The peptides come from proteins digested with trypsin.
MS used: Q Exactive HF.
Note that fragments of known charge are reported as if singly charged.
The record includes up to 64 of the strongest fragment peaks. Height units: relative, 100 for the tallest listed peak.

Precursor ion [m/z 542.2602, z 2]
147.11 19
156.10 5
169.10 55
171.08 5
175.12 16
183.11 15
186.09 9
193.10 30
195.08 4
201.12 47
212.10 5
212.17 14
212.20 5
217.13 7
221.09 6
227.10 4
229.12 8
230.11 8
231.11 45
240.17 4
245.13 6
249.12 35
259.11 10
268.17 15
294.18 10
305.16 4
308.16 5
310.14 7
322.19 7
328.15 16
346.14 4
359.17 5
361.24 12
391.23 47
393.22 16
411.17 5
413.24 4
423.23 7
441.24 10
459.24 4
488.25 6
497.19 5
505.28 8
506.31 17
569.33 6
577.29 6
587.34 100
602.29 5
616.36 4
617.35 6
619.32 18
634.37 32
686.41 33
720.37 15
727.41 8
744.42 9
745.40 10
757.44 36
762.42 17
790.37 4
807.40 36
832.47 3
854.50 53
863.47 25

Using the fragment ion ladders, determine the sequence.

Since the precursor at m/z 542.2602 has charge 2+, its neutral mass is 1082.506 Da.

From a start of water plus a proton (19.018), the y ions read from the C-terminal end:
y1 147.11: +128.09 = K
y2 294.18: +147.07 = F
y3 391.23: +97.05 = P
y4 505.28: +114.05 = N
y5 619.32: +114.04 = N
y6 720.37: +101.05 = T
y7 807.40: +87.03 = S
The whole peptide (MH+) lies 276.11 above the last y ion, matching a gap that may be E + F (this step gives no order)

What the steps support is {276.11}STNNPFK; they leave the rest open.

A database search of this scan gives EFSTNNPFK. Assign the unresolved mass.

276.11: EF, 276.111 by calculation
Its calculated mass is 1082.503 Da, and the precursor gives 1082.506.

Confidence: 99%
Peak labels:
- y1, 147.11
- a2, 249.12
- b2-H2O, 259.11
- y2, 294.18
- b3-H2O, 346.14
- internal NPF, 359.17
- y3, 391.23
- y4-NH3, 488.25
- y4, 505.28
- y5-NH3, 602.29
- y5, 619.32
- y6, 720.37
- y7-NH3, 790.37
- y7, 807.40